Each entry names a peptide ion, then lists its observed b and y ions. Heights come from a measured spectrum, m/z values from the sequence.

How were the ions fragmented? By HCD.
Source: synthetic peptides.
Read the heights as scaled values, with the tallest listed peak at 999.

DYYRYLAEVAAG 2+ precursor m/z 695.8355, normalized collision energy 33
147.076 261 y2
218.114 106 y3
279.098 55 b2
317.182 26 y4
437.708 40 b6 2+
442.161 5 b3
473.227 128 b7 2+
517.262 4 y6
537.748 302 b8 2+
587.282 50 b9 2+
598.262 45 b4
622.801 10 b10 2+
761.325 39 b5
874.409 145 b6
945.446 219 b7
949.510 5 y9
1074.489 999 b8
1112.573 8 y10
1173.557 227 b9
1244.595 136 b10

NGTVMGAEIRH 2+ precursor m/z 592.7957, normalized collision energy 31
156.077 181 y1
172.072 135 b2
273.119 290 b3
312.178 69 y2
341.685 12 y6 2+
372.188 80 b4
407.205 83 y7 2+
425.262 142 y3
456.740 64 y8 2+
503.228 14 b5
507.263 39 y9 2+
535.774 56 y10 2+
554.305 94 y4
625.342 127 y5
682.363 851 y6
813.404 999 y7
912.472 428 y8
1013.520 50 y9
1029.515 61 b10
1070.541 10 y10

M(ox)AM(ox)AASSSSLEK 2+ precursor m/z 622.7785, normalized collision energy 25
147.113 261 y1
219.080 618 b2
276.155 106 y2
366.115 722 b3
437.152 299 b4
476.271 76 y4
508.189 301 b5
513.742 315 y10 2+
549.261 147 y11 2+
650.336 260 y6
737.368 821 y7
808.405 640 y8
879.442 999 y9
1026.477 688 y10

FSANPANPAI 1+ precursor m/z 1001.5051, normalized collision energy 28
203.139 30 y2
235.108 74 b2
300.192 423 y3
306.145 31 b3
414.235 361 y4
420.188 473 b4
485.272 12 y5
517.241 161 b5
582.325 999 y6
588.278 500 b6
696.367 74 y7
702.321 944 b7
767.405 15 y8
799.373 70 b8
870.410 101 b9

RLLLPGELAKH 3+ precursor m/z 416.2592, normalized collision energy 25
156.077 271 y1
234.650 66 y4 2+
248.684 12 b4 2+
270.192 28 b2
284.172 33 y2
297.210 23 b5 2+
299.171 22 y5 2+
325.721 16 b6 2+
355.209 92 y3
376.208 698 y7 2+
383.277 459 b3
432.751 22 y8 2+
468.293 141 y4
496.361 999 b4
597.336 90 y5
650.435 139 b6
654.357 246 y6
751.410 238 y7
779.477 152 b7
892.561 14 b8
963.599 28 b9

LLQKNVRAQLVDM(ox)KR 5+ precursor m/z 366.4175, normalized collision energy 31
152.111 17 y2 2+
175.119 812 y1
225.628 999 y3 2+
227.175 93 b2
283.142 75 y4 2+
303.214 349 y2
332.676 66 y5 2+
348.724 37 b6 2+
355.234 37 b3
378.213 22 y9 3+
389.218 48 y6 2+
411.236 77 y10 3+
449.250 64 y11 3+
450.249 190 y3
453.247 113 y7 2+
460.277 152 b12 3+
491.949 179 y12 3+
526.322 314 b9 2+
565.276 562 y4
566.816 84 y9 2+
582.864 67 b10 2+
616.351 163 y10 2+
664.345 186 y5
673.372 310 y11 2+
737.420 25 y12 2+
777.429 46 y6
1051.637 29 b9

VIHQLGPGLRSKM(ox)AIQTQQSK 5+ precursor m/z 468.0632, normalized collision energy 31
147.113 999 y1
213.160 43 b2
234.145 158 y2
239.642 68 b4 2+
296.158 28 y5 2+
324.695 42 b6 2+
350.219 278 b3
362.203 188 y3
478.277 220 b4
490.262 163 y4
502.285 73 b14 3+
512.284 49 y13 3+
531.291 61 y14 3+
563.642 243 y15 3+
579.841 39 b11 2+
582.649 174 y16 3+
591.310 544 y5
620.344 67 y17 3+
719.368 410 y6
832.452 60 y7
873.470 48 y16 2+

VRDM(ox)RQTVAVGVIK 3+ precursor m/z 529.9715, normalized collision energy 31
147.113 471 y1
256.177 11 b2
260.197 217 y2
337.674 39 b5 2+
359.265 10 y3
371.204 343 b3
401.703 11 b6 2+
416.287 18 y4
537.280 62 b9 2+
586.392 36 y6
586.814 59 b10 2+
609.355 316 y11 2+
615.325 511 b11 2+
664.859 999 b12 2+
666.869 38 y12 2+
721.401 451 b13 2+

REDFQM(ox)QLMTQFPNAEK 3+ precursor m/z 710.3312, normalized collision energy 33
147.113 494 y1
338.656 95 b5 2+
401.178 231 b3
412.174 610 b6 2+
476.203 115 b7 2+
532.745 252 b8 2+
548.246 234 b4
558.288 999 y5
676.305 770 b5
705.357 604 y6
823.340 316 b6
833.415 117 y7
934.463 514 y8
951.399 631 b7
1064.483 420 b8
1065.503 615 y9

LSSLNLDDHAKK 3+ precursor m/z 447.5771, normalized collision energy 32
147.113 350 y1
201.123 735 b2
242.156 46 y4 2+
275.208 223 y2
288.155 39 b3
346.245 208 y3
357.182 36 y6 2+
413.725 160 y7 2+
470.746 463 y8 2+
483.304 450 y4
527.288 308 y9 2+
570.804 371 y10 2+
598.331 342 y5
614.320 547 y11 2+
713.358 820 y6
826.442 700 y7
940.485 999 y8
1053.569 136 y9